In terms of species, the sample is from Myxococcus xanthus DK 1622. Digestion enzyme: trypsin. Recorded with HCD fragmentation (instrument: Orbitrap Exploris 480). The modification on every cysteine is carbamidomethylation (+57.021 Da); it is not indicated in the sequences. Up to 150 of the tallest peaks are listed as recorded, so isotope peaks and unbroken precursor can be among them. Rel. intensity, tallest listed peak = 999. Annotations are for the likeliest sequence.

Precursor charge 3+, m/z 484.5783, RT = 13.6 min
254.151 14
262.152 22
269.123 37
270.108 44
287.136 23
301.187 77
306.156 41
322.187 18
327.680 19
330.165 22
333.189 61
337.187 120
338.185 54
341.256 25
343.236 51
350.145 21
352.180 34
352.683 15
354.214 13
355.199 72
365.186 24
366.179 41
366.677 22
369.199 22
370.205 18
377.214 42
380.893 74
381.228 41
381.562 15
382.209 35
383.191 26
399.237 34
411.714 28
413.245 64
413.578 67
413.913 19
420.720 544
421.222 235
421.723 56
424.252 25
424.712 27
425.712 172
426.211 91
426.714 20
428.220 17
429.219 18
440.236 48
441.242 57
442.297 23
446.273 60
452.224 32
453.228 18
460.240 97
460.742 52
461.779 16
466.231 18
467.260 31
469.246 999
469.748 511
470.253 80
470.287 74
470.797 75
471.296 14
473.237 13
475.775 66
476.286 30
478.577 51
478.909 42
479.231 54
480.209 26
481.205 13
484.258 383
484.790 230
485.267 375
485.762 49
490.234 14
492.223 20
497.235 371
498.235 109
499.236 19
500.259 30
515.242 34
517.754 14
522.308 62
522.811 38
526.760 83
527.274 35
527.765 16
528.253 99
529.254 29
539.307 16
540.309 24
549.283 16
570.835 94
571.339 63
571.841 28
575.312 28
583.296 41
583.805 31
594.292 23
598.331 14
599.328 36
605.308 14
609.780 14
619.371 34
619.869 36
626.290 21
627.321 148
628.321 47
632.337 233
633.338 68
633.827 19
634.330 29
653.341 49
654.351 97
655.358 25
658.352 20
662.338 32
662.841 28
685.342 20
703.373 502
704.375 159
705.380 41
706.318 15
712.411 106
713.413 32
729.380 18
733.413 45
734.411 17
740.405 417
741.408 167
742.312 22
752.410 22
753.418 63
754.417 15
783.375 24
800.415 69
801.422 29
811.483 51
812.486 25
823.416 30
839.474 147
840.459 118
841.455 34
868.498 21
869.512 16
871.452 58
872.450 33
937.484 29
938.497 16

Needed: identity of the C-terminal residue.
Arginine, written R.

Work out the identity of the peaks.
262.152 y(2) +SR
333.189 y(3) +A
446.273 y(4) +I
575.312 y(5) +E
632.337 y(6) +G
703.373 y(7) +A
420.720 y(8)(2+) +H
937.484 y(9) +P
469.246 y(9)(2+)
526.760 y(10)(2+) +D
583.296 y(11)(2+) +L
633.827 y(12)(2+) +T
662.338 y(13)(2+) +G
287.136 b(3) +QGT
515.242 b(5) +LD
823.416 y(8)-NH3
411.714 y(8)-H2O(2+)
460.240 y(9)-H2O(2+)
517.754 y(10)-H2O(2+)
269.123 b(3)-H2O
270.108 b(3)-NH3
382.209 b(4)-H2O
383.191 b(4)-NH3
497.235 b(5)-H2O
594.292 b(6)-H2O
366.179 b(7)-H2O(2+)
478.577 parent-H2O(3+)
306.156 internal PHA
330.165 internal TLD
350.145 internal DPH
492.223 internal PHAGE
605.308 internal PHAGEI
366.677 b(7)-H2O(2+) isotope
421.222 y(8)(2+) isotope
421.723 y(8)(2+) 2nd isotope
460.742 y(9)-H2O(2+) isotope
469.748 y(9)(2+) isotope
470.253 y(9)(2+) 2nd isotope
478.909 parent-H2O(3+) isotope
498.235 b(5)-H2O isotope
499.236 b(5)-H2O 2nd isotope
633.338 y(6) isotope
634.330 y(12)(2+) isotope
662.841 y(13)(2+) isotope
704.375 y(7) isotope
705.380 y(7) 2nd isotope

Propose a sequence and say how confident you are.
- QGTLDPHAGEIASR: confident, 99%